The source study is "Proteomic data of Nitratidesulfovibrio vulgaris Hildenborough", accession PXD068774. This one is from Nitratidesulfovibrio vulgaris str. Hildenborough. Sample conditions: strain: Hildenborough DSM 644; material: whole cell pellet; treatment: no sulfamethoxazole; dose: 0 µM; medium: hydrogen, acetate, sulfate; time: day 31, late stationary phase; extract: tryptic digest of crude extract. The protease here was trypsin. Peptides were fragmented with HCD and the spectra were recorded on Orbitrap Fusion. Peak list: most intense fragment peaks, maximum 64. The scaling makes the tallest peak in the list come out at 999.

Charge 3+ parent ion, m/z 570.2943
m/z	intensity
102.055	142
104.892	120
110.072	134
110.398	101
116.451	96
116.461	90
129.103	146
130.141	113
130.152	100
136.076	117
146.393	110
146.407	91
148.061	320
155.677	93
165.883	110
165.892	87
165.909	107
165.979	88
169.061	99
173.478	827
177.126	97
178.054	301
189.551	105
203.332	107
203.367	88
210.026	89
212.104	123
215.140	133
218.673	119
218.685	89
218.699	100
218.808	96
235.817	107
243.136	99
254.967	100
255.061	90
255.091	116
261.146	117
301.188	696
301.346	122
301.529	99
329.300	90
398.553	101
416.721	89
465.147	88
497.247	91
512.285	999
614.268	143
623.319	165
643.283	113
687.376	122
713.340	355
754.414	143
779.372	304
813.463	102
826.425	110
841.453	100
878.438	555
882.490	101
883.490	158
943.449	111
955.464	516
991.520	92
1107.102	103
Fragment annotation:
  102.055 E immonium
  110.072 H immonium
  129.103 y1-H2O+
  136.076 Y immonium
  169.061 b2-NH3+
  301.188 y3+
  512.285 y5+
  614.268 b6+
  623.319 y6-H2O+
  713.340 b7+
  754.414 y7+
  826.425 b8+
  955.464 b9+
Best hit: GQYGHAVIEIEPNPGK (probable, 90%)
Elemental formula: C76H117N21O24 | Theoretical neutral mass: 1707.8580 Da | Mass error: +1.8 ppm | Backbone bonds with an ion: 6 of 15 | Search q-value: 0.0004 | Protein: Elongation factor G (fusA, Q72CI3) | Neutral mass: 1707.861 Da | Order not fixed by the main ion series: G1-A6, I10-E11, P12-N13, P14-K16